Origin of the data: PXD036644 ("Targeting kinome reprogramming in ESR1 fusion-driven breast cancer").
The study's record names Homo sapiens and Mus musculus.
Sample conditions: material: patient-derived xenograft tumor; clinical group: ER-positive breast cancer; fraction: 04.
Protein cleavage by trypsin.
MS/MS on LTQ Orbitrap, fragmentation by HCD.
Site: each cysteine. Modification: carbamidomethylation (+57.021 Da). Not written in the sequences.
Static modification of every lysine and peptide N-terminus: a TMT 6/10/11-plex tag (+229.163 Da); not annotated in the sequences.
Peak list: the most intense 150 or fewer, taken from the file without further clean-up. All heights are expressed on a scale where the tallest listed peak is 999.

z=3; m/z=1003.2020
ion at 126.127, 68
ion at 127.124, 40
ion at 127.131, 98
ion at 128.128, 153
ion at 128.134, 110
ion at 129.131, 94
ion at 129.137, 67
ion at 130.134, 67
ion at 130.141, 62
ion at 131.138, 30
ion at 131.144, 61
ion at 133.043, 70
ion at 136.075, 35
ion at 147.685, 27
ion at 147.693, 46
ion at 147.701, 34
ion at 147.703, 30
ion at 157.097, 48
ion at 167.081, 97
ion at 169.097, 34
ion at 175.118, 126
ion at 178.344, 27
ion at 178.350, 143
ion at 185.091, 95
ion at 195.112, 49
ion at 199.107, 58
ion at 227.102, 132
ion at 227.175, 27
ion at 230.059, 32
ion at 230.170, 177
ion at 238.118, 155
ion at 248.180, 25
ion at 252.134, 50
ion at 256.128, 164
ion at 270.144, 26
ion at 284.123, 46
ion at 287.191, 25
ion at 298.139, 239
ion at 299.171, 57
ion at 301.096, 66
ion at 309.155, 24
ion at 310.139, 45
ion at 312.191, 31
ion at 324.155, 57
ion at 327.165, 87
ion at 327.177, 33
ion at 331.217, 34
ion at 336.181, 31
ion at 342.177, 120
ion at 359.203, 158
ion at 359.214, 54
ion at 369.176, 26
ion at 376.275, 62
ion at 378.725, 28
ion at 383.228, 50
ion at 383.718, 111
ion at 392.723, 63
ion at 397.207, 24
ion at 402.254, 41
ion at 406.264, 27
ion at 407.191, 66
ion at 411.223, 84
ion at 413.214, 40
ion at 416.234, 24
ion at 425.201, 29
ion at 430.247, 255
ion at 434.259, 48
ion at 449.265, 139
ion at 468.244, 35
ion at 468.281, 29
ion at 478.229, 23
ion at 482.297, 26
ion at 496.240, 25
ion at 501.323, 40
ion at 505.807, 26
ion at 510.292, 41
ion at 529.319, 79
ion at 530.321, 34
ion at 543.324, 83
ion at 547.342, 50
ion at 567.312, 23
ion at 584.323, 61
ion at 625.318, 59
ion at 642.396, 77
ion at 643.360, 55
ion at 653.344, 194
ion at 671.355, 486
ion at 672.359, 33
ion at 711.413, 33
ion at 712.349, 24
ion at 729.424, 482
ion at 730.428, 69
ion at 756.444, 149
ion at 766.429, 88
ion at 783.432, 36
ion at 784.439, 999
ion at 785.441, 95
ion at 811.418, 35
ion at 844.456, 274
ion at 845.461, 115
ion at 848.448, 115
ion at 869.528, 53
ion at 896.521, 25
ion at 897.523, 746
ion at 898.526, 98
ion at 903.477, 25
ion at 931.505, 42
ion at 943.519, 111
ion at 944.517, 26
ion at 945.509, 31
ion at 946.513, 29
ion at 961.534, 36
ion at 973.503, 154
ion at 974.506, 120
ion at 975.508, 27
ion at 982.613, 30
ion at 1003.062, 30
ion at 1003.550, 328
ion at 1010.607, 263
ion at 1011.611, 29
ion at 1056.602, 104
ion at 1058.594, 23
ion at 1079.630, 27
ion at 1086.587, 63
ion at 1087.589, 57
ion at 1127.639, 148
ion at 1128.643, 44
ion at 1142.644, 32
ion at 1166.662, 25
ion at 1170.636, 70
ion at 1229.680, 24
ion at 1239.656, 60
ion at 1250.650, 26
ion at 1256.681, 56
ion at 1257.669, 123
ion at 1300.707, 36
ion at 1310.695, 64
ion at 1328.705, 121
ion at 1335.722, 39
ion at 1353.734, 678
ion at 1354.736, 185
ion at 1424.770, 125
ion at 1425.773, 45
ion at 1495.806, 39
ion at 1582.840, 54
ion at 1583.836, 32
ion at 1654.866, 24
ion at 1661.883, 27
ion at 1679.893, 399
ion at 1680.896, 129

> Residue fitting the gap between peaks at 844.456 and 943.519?
Observed difference: 99.063. Matching residue: valine (V). Residue mass: 99.068.

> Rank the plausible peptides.
EAPGSLLLCSAPSAAPEALVDSVIAPSR
Assignment confidence: very strong, 99%

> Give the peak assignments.
  175.118 y1+ +R
  359.203 y3+ +PS
  543.324 y5+ +IA
  642.396 y6+ +V
  729.424 y7+ +S
  844.456 y8+ +D
  943.519 y9+ +V
  1056.602 y10+ +L
  1127.639 y11+ +A
  1256.681 y12+ +E
  1353.734 y13+ +P
  1424.770 y14+ +A
  1495.806 y15+ +A
  1582.840 y16+ +S
  1679.893 y17+ +P
  359.214 b1+ +E
  430.247 b2+ +A
  584.323 b4+ +PG
  671.355 b5+ +S
  784.439 b6+ +L
  897.523 b7+ +L
  1010.607 b8+ +L
  1170.636 b9+ +C
  1257.669 b10+ +S
  1328.705 b11+ +A
  1654.866 b15+
  342.177 y3-NH3+
  413.214 y4-NH3+
  711.413 y7-H2O+
  1335.722 y13-H2O+
  1661.883 y17-H2O+
  653.344 b5-H2O+
  766.429 b6-H2O+
  1239.656 b10-H2O+
  1310.695 b11-H2O+
  331.217 a1+
  402.254 a2+
  643.360 a5+
  756.444 a6+
  869.528 a7+
  982.613 a8+
  1142.644 a9+
  1229.680 a10+
  1300.707 a11+
  157.097 int PS-CO
  167.081 int PS-H2O
  169.097 int AP
  185.091 int PS
  199.107 int PE-CO
  227.102 int PE
  227.175 int LL
  238.118 int SAP-H2O
  256.128 int SAP
  298.139 int APE
  327.165 int APSA
  369.176 int AAPE
  411.223 int PEAL
  468.281 int PGSLL
  510.292 int PEALV
  625.318 int PEALVD
  133.043 imm. C(cam)
  230.170 tag ion
  126.127 reporter ion
  127.124 reporter ion
  127.131 reporter ion
  128.128 reporter ion
  128.134 reporter ion
  129.131 reporter ion
  129.137 reporter ion
  130.134 reporter ion
  130.141 reporter ion
  131.138 reporter ion
  131.144 reporter ion
  672.359 b5+ iso1
  730.428 y7+ iso1
  785.441 b6+ iso1
  845.461 y8+ iso1
  898.526 b7+ iso1
  944.517 y9+ iso1
  1011.611 b8+ iso1
  1128.643 y11+ iso1
  1354.736 y13+ iso1
  1425.773 y14+ iso1
  1583.836 y16+ iso1
  1680.896 y17+ iso1

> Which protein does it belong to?
Alpha-ketoglutarate-dependent dioxygenase alkB homolog 4 (ALKBH4, Q9NXW9, Homo sapiens), residues 196 to 223.